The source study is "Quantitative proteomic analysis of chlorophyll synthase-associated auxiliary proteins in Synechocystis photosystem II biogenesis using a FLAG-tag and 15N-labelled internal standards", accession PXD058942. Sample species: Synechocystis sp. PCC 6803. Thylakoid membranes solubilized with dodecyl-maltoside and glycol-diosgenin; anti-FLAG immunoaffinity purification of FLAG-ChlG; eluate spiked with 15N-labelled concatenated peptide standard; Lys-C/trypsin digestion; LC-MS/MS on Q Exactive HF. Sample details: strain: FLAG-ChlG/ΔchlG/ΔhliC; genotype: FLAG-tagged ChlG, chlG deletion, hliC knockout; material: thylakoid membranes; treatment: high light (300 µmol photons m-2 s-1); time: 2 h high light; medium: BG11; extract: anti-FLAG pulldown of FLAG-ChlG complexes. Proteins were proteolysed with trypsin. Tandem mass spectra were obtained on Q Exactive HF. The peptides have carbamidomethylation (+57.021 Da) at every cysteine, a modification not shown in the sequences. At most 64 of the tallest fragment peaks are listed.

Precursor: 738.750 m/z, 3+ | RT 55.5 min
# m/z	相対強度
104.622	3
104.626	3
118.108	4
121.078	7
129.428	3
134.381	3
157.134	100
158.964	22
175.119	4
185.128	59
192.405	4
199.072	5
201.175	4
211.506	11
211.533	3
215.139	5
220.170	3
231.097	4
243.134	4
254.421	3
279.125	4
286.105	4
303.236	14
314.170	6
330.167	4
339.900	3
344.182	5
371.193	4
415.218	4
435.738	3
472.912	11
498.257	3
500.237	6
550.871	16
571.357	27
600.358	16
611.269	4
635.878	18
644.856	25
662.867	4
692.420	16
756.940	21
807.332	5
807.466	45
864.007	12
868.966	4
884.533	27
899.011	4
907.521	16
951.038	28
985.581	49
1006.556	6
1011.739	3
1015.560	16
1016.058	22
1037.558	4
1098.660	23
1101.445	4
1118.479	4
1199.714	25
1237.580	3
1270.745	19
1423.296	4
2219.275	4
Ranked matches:
  ALESSLTELATITGQKPVVTR, probability 0.99
PTMs: none; Calculated mass: 2213.2267 Da; Share of listed intensity explained: 73%; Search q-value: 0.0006
Peak labels:
- a(2)+, 157.134
- y(1)+, 175.119
- b(2)+, 185.128
- internal LT, 215.139
- internal TE, 231.097
- internal LE, 243.134
- b(3)+, 314.170
- internal LES, 330.167
- internal LTE, 344.182
- internal TELA, 415.218
- y(5)+, 571.357
- y(11)++, 600.358
- y(12)++, 635.878
- y(13)++, 692.420
- y(14)++, 756.940
- y(15)++, 807.466
- y(16)++, 864.007
- y(8)+, 884.533
- y(17)-NH3++, 899.011
- y(17)++, 907.521
- y(18)++, 951.038
- y(9)+, 985.581
- y(19)-H2O++, 1006.556
- y(19)++, 1015.560
- y(19)++ isotope, 1016.058
- y(10)+, 1098.660
- y(11)+, 1199.714
- y(12)+, 1270.745